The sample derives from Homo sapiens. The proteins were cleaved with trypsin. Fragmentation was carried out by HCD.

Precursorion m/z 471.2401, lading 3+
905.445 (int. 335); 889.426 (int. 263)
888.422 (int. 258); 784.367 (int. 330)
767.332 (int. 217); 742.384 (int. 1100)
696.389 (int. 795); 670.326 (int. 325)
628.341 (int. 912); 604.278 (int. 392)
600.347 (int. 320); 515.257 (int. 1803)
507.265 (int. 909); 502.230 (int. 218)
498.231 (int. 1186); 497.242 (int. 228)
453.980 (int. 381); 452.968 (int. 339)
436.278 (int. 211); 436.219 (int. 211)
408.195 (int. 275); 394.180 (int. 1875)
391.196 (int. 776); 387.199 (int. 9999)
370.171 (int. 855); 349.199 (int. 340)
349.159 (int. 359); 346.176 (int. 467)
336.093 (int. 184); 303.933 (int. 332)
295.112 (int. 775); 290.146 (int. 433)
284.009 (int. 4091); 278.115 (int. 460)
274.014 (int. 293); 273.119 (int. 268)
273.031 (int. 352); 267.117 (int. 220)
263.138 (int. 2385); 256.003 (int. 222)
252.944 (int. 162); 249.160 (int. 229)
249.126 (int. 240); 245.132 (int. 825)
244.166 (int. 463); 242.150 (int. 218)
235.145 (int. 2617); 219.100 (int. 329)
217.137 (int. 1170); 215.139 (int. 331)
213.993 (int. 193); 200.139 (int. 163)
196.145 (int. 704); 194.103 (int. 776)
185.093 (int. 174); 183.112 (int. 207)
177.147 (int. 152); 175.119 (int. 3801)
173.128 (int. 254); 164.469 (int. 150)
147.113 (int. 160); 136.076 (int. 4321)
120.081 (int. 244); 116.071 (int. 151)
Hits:
  VYMLYNLQPDR - 99%
Modified residues: none
Precursor error: +1.3 ppm
Explained intensity: 72%
Cleavages seen: 9 of 10
Source protein: DNA-directed RNA polymerase III subunit RPC6 (POLR3F, Q9H1D9)
Residues: 149-159
Marked peaks:
m/z 136.08: Y immonium
m/z 175.12: y1
m/z 194.10: y3²⁺
m/z 235.15: a2
m/z 242.15: internal LQ
m/z 245.13: b2-H2O
m/z 249.13: y4-H2O²⁺
m/z 263.14: b2
m/z 267.12: internal YM-CO
m/z 273.12: y2-NH3
m/z 278.12: internal YN
m/z 290.15: y2
m/z 295.11: internal YM
m/z 370.17: y3-NH3
m/z 387.20: y3
m/z 391.20: internal LYN
m/z 394.18: b3
m/z 408.20: internal YML
m/z 497.24: y4-H2O
m/z 498.23: y4-NH3
m/z 507.27: b4
m/z 515.26: y4
m/z 628.34: y5
m/z 670.33: b5
m/z 742.38: y6
m/z 784.37: b6
m/z 888.42: y7-NH3
m/z 889.43: y7-NH3 M+1
m/z 905.45: y7